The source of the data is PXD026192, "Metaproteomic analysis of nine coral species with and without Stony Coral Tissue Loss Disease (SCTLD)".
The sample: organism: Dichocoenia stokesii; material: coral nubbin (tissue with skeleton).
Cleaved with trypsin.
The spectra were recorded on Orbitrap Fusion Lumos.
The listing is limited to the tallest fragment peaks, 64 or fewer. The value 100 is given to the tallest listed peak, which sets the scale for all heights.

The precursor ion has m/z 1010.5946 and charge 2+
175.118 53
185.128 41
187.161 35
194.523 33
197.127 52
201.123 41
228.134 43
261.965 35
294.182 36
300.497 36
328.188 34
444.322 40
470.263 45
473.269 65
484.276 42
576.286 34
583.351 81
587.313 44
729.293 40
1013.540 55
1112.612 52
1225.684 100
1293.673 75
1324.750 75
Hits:
1) LDVLAALVLVQNALNGPATK	90%
PTMs: none
Theoretical neutral mass: 2019.1728 Da
Mass error: +0.9 ppm
Cleavages seen: 8 of 19
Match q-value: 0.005
Measured neutral mass: 2019.175 Da
Residues whose order the peaks leave open: L1-V3, L4-A6, Q11-L14, G16-K20
Peak identities:
- int LA, 185.128
- a2, 201.123
- int VQ, 228.134
- b3, 328.188
- y5, 473.269
- b6, 583.351
- y6, 587.313
- y10, 1013.540
- y11, 1112.612
- y12, 1225.684
- y13, 1324.750